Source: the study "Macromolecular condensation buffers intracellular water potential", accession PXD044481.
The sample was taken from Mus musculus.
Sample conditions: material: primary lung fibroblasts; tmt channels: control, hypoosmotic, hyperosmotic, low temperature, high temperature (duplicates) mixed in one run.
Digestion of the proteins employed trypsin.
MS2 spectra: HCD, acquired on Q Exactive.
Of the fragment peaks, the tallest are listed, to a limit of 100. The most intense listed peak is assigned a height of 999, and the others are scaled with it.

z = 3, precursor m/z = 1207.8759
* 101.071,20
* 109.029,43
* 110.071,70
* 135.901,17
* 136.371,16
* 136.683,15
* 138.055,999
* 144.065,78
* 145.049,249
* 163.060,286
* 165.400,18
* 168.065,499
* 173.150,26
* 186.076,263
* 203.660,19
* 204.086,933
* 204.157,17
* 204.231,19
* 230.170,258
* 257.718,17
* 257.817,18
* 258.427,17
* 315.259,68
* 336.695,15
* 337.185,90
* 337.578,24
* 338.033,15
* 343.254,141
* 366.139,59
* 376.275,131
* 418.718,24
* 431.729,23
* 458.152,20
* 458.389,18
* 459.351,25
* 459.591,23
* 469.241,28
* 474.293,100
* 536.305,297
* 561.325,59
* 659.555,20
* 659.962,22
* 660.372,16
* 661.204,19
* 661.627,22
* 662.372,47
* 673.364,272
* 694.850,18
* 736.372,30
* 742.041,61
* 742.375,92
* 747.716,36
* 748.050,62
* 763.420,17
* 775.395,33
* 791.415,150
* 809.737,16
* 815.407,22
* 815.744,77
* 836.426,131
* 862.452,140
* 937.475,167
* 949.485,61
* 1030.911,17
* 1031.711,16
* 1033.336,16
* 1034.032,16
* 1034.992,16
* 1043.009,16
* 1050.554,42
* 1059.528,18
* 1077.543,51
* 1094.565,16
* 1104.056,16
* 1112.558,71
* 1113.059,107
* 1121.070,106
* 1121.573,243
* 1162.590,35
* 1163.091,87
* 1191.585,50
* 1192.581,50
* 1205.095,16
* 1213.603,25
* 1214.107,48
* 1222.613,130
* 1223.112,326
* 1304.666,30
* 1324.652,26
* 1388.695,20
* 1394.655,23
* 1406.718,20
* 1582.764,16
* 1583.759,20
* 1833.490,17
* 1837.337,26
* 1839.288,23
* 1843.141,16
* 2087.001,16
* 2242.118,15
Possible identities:
- [TMT6plex]-LMSTEASQN[Glycan:HexNAc2Hex6]ITYHC[Carbamidomethyl]K[TMT6plex] as its M+2 isotope (very likely, 90%)
Mods: a TMT 6/10/11-plex tag on the N-terminus, an N-glycan of composition HexNAc2Hex6 on N9, carbamidomethylation on C14 and a TMT 6/10/11-plex tag on K15 | Elemental formula: C142[13C]8H245N25[15N]2O70S2 | Source protein: Collagen alpha-1(I) chain (Col1a1, P11087) | Residues: 1346-1360 | Organism: Mus musculus | Precursor neutral mass: 3620.606 Da (M+2 peak) | Order taken from the database: none
Peaks accounted for: immonium Q at 101.071; immonium H at 110.071; oxonium HexNAc fragment at 138.055; oxonium HexNAc fragment at 144.065; oxonium HexNAc-2H2O at 168.065; oxonium HexNAc-H2O at 186.076; oxonium HexNAc at 204.086; whole tag at 230.170; a1 at 315.259; y3++ at 337.185; b1 at 343.254; oxonium HexHexNAc at 366.139; y1 at 376.275; y4++ at 418.718; y5++ at 469.241; b2 at 474.293; y2 at 536.305; b3 at 561.325; b4 at 662.372; y3 at 673.364; Y0+++ at 747.716; Y0+++ 13C at 748.050; a5 at 763.420; b5 at 791.415; Y1+++ at 815.407; Y1+++ 13C at 815.744; y4 at 836.426; b6 at 862.452; y5 at 937.475; b7 at 949.485; y6 at 1050.554; b8-H2O at 1059.528; b8 at 1077.543; Y0++ at 1121.070; Y0++ 13C at 1121.573; b9 at 1191.585; b9 13C at 1192.581; Y1++ at 1222.613; Y1++ 13C at 1223.112; b10 at 1304.666; b11-NH3 at 1388.695